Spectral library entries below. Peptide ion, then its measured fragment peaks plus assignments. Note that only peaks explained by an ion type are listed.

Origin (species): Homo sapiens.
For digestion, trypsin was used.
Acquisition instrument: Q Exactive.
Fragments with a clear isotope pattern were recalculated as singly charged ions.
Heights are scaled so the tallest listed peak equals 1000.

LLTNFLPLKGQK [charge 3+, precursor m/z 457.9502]
1258.7495 / 98 <y(11)>
1240.7311 / 69 <y(11)-H2O>
1145.6658 / 427 <y(10)>
1044.6096 / 34 <y(9)>
930.5728 / 195 <y(8)>
783.5070 / 190 <y(7)>
670.4235 / 1000 <y(6)>
653.4005 / 11 <y(6)-NH3>
589.3350 / 19 <b(5)>
571.3185 / 11 <b(5)-H2O>
564.8237 / 19 <y(10)-NH3^2+>
524.3179 / 36 <internal PLKGQ>
522.8127 / 74 <y(9)^2+>
514.2946 / 11 <y(9)-NH3^2+>
476.2512 / 23 <internal LTNF>
465.7897 / 36 <y(8)^2+>
451.9484 / 22 <p-H2O^3+>
392.2580 / 11 <y(7)^2+>
375.2025 / 16 <internal NFL>
363.1656 / 286 <internal TNF>
339.2380 / 44 <internal PLK>
332.1930 / 81 <y(3)>
329.1810 / 17 <internal LTN>
262.1186 / 21 <internal NF>
261.1592 / 15 <internal FL>
234.1227 / 27 <internal NF-CO>
233.1638 / 23 <internal FL-CO>
227.1751 / 188 <b(2)>
216.0982 / 309 <internal TN>
215.1393 / 11 <internal LT>
199.1803 / 605 <a(2)>
198.0878 / 14 <internal TN-H2O>
188.1027 / 16 <internal TN-CO>
147.1127 / 51 <y(1)>
130.0863 / 15 <y(1)-NH3>
129.1022 / 105 <y(1)-H2O>
120.0807 / 102 <immonium F>
Probability: 0.99

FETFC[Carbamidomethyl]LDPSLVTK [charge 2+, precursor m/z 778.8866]
1280.6501 / 298 <y(11)>
1179.6001 / 354 <y(10)>
1032.5411 / 562 <y(9)>
872.5161 / 324 <y(8)>
759.4191 / 331 <y(7)>
644.3963 / 1000 <y(6)>
516.7672 / 99 <y(9)^2+>
409.1532 / 76 <internal TFC[Carbamidomethyl]>
378.1638 / 268 <b(3)>
360.1531 / 221 <b(3)-H2O>
347.2284 / 90 <y(3)>
308.1058 / 58 <internal FC[Carbamidomethyl]>
277.1178 / 619 <b(2)>
249.1230 / 460 <a(2)>
248.1583 / 57 <y(2)>
147.1125 / 45 <y(1)>
120.0807 / 423 <immonium F>
Probability: 0.99

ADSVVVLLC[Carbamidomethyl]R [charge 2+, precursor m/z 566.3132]
1060.5830 / 17 <y(9)>
945.5482 / 94 <y(8)>
858.5233 / 60 <y(7)>
759.4541 / 1000 <y(6)>
660.3847 / 972 <y(5)>
561.3179 / 503 <y(4)>
472.2382 / 64 <b(5)>
464.2725 / 23 <y(8)-H2O^2+>
454.2292 / 69 <b(5)-H2O>
448.2328 / 236 <y(3)>
401.2046 / 29 <internal DSVV>
373.1719 / 127 <b(4)>
355.1607 / 243 <b(4)-H2O>
345.1752 / 26 <a(4)>
335.1477 / 117 <y(2)>
286.1740 / 29 <internal SVV>
274.1025 / 219 <b(3)>
256.0918 / 226 <b(3)-H2O>
199.1438 / 35 <internal VV>
187.1070 / 73 <internal SV>
187.0714 / 123 <b(2)>
175.1187 / 47 <y(1)>
171.1491 / 30 <internal VV-CO>
169.0608 / 104 <b(2)-H2O>
159.1128 / 89 <internal SV-CO>
159.0761 / 24 <a(2)>
Probability: 0.99

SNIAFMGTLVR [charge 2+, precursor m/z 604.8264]
894.4839 / 1000 <y(8)>
823.4428 / 709 <y(7)>
676.3738 / 261 <y(6)>
545.3425 / 154 <y(5)>
315.1660 / 460 <b(3)>
215.1391 / 55 <internal TL>
202.0818 / 645 <b(2)>
175.1184 / 75 <y(1)>
Probability: 0.99

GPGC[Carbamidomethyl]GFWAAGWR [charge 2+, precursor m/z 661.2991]
1264.5609 / 380 <y(11)>
1167.5050 / 254 <y(10)>
950.4591 / 258 <y(8)>
746.3783 / 194 <y(6)>
560.2848 / 1000 <y(5)>
175.1194 / 189 <y(1)>
127.0865 / 92 <a(2)>
Probability: 0.99